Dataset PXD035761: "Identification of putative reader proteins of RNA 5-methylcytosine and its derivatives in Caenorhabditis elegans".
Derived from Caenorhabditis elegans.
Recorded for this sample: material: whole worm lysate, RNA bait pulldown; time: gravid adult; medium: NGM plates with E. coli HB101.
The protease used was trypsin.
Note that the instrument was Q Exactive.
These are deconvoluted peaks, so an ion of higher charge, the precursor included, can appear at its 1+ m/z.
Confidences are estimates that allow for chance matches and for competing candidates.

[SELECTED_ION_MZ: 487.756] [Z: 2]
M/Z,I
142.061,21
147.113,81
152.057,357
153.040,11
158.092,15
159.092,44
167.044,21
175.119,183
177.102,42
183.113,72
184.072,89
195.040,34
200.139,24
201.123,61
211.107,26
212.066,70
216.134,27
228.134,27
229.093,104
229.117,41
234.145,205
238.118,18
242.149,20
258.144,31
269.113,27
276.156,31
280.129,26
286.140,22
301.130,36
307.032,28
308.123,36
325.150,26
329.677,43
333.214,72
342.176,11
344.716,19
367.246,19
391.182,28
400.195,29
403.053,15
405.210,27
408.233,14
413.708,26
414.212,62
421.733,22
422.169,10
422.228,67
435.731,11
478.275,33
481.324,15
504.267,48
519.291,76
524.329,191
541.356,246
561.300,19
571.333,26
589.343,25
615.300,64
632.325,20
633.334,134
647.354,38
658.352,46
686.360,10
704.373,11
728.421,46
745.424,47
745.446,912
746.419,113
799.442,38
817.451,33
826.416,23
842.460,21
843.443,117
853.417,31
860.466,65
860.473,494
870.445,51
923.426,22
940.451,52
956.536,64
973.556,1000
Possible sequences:
#1 NNLNWVSK [99%]
Mods: none
Molecular formula: C43H67N13O13
Bond coverage: 7 of 7
Protein: 26S proteasome non-ATPase regulatory subunit 1 (rpn-2, Q18115)
Organism: Caenorhabditis elegans
Measured neutral mass: 973.497 Da
Stretches of unproven order: none
Fragment ions: y1 +K 147.113 | y2 +S 234.145 | y3 +V 333.214 | y4 +W 519.291 | y5 +N 633.334 | y6 +L 746.419 | y7 +N 860.466 | b2 +NN 229.093 | b3 +L 342.176 | y2-H2O 216.134 | y7-H2O 842.460 | y7-NH3 843.443 | y7-H2O^2 421.733 | b2-NH3 212.066 | b3-NH3 325.150 | NWV internal 400.195 | LNW internal 414.212 | imm. W 159.092